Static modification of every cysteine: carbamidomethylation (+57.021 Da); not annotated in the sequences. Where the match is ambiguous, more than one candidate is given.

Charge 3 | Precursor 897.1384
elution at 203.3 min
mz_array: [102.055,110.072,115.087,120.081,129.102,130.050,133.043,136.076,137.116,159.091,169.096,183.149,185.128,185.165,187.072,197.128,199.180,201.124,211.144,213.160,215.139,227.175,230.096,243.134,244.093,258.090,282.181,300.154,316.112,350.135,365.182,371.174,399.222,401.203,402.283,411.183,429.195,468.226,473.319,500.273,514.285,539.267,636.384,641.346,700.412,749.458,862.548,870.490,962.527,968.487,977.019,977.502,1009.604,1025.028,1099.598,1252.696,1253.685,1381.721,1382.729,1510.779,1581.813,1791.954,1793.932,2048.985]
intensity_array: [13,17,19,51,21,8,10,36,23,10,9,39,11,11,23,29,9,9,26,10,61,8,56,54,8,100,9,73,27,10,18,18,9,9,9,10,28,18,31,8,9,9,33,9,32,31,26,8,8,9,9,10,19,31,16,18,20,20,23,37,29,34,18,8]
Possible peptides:
1. LEGELVPCPLAEENEFILYAVRK (confidence 99%)
PTMs: only the fixed ones
Precursor mass error: +3.7 ppm
Backbone bonds with an ion: 15 of 22
Source protein: Sortilin-related receptor (SORL1, Q92673)
Stretches of unproven order: L1-E2, L5-V6, P7-C8, P9-L10, N14-E15, V21-K23
Peak annotations: 402.28 is y3; 473.32 is y4; 636.38 is y5; 749.46 is y6; 862.55 is y7; 1009.60 is y8; 1252.70 is y10; 1381.72 is y11; 1510.78 is y12; 1581.81 is y13; 1791.95 is y15; 1025.03 is y17(2+); 243.13 is b2; 300.15 is b3; 429.20 is b4; 641.35 is b6; 129.10 is y1-H2O; 411.18 is b4-H2O; 215.14 is a2; 401.20 is a4; 183.15 is internal PL-CO; 185.13 is internal LA; 185.17 is internal LV-CO; 187.07 is internal EG; 197.13 is internal VP; 199.18 is internal IL-CO; 211.14 is internal PL; 213.16 is internal LV; 227.18 is internal IL; 230.10 is internal PC-CO; 244.09 is internal EN; 258.09 is internal PC; 282.18 is internal PLA; 316.11 is internal EGE; 371.17 is internal CPL; 399.22 is internal GELV; 468.23 is internal PCPL; 102.06 is E immonium; 120.08 is F immonium; 133.04 is C(cam) immonium; 136.08 is Y immonium; 1382.73 is y11 iso1

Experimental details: The analysed material came from Homo sapiens. Sample conditions: material: breast tumour tissue (FFPE) spiked with super-SILAC mix. The proteins underwent trypsin digestion. MS/MS fragmentation: HCD.